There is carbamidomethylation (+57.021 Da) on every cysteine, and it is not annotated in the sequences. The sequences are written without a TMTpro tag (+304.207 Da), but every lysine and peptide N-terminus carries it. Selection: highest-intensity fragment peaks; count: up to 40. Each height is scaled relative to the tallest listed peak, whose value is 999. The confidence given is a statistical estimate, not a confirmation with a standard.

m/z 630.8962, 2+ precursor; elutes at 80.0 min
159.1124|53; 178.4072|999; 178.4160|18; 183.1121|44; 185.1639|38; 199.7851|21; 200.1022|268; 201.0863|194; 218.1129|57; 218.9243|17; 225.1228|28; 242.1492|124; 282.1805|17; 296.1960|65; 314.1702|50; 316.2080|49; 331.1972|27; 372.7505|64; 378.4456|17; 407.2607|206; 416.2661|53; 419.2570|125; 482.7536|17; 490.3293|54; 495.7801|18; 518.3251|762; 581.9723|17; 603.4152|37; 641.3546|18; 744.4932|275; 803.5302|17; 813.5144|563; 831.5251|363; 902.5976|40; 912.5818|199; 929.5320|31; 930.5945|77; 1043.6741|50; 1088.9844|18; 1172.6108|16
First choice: NVLISVLQA
Estimated confidence: near certain
Elemental formula: C51[13C]7H102N12[15N]2O16 | Mass error: +0.4 ppm | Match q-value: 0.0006 | From protein: Cytoplasmic FMR1-interacting protein 2 (CYFIP2, Q96F07) | Protein's organism: Homo sapiens | Measured neutral mass: 1259.778 Da | Specificity: one end was not made by the enzyme
Peak identities: 200.1022 (y2-H2O+) | 201.0863 (y2-NH3+) | 218.1129 (y2+) | 242.1492 (int. LQ) | 314.1702 (y3-NH3+) | 331.1972 (y3+) | 419.2570 (b1+) | 490.3293 (a2+) | 518.3251 (b2+) | 603.4152 (a3+) | 744.4932 (b4+) | 803.5302 (a5+) | 813.5144 (b5-H2O+) | 831.5251 (b5+) | 902.5976 (a6+) | 912.5818 (b6-H2O+) | 930.5945 (b6+) | 1043.6741 (b7+)

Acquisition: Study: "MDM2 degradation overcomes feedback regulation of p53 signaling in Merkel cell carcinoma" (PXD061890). The sample material stems from Homo sapiens. Enzyme: trypsin. The mass spectrometer used was Orbitrap Fusion Lumos, with HCD as the fragmentation method.